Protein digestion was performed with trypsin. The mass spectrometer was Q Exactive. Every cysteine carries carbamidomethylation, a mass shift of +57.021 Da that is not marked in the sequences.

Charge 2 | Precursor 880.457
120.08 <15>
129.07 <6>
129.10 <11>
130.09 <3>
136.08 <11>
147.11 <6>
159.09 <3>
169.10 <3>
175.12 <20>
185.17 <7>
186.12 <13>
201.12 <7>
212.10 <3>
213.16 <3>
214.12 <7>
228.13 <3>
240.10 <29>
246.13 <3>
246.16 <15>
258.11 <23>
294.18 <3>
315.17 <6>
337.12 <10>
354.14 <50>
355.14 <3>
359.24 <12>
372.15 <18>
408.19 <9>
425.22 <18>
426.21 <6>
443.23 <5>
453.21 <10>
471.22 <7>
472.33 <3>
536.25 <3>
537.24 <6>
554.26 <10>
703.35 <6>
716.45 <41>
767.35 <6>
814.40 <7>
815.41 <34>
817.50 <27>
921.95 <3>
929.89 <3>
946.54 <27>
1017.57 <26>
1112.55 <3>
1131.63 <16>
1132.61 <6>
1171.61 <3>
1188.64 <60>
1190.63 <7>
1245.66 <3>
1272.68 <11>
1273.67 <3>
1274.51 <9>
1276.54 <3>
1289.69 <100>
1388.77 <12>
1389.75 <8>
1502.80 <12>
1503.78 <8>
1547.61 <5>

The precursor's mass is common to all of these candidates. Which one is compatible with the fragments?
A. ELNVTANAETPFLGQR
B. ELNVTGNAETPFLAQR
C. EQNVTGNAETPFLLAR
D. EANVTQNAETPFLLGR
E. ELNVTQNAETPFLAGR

Select C (EQNVTGNAETPFLLAR).

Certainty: very high, 99%
Annotation: [(175.12, "y1"), (246.16, "y2"), (359.24, "y3"), (472.33, "y4"), (716.45, "y6"), (817.50, "y7"), (946.54, "y8"), (1017.57, "y9"), (1131.63, "y10"), (1188.64, "y11"), (1289.69, "y12"), (1388.77, "y13"), (1502.80, "y14"), (258.11, "b2"), (372.15, "b3"), (471.22, "b4"), (1171.61, "y11-NH3"), (1272.68, "y12-NH3"), (240.10, "b2-H2O"), (354.14, "b3-H2O"), (453.21, "b4-H2O"), (554.26, "b5-H2O"), (443.23, "a4"), (186.12, "internal NV-CO"), (201.12, "internal VT"), (214.12, "internal NV"), (315.17, "internal NVT"), (120.08, "imm F")]